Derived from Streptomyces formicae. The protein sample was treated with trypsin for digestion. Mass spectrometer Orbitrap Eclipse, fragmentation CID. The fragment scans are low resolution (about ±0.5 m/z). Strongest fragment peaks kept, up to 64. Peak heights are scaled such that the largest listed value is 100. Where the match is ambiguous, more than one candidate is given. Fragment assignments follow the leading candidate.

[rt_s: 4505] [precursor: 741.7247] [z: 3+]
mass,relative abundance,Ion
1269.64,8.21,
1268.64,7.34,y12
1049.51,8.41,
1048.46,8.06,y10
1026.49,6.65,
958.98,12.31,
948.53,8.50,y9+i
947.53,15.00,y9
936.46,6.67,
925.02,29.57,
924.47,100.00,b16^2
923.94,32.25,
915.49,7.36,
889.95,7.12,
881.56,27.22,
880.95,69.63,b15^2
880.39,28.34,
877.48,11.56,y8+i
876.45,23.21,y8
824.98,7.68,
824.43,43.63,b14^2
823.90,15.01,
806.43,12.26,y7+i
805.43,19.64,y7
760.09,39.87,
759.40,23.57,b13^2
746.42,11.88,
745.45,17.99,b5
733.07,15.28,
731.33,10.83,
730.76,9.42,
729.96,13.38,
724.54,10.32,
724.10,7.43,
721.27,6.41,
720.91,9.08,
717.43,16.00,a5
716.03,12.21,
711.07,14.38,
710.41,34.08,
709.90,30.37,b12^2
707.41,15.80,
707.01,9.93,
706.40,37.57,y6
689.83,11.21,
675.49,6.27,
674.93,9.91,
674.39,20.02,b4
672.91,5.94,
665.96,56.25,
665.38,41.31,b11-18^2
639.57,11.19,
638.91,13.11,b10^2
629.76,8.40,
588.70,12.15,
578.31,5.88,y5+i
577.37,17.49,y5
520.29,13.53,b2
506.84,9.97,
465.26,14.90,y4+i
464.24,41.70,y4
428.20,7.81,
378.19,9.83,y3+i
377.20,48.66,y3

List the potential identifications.
(+304.21)-TNPGAPLGYTAAVELSSDR (firm)

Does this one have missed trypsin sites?
No site was missed.

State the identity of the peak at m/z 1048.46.
What appears at m/z 1048.46 is y10, namely the last 10 residues (TAAVELSSDR), charge 1+.

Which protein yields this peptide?
CobQ/CobB/MinD/ParA nucleotide binding domain-containing protein (KY5_5862c, A0A291QGF3), residues 628 to 646.

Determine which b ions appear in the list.
b2, b4, b5, b10, b12, b13, b14, b15 and b16.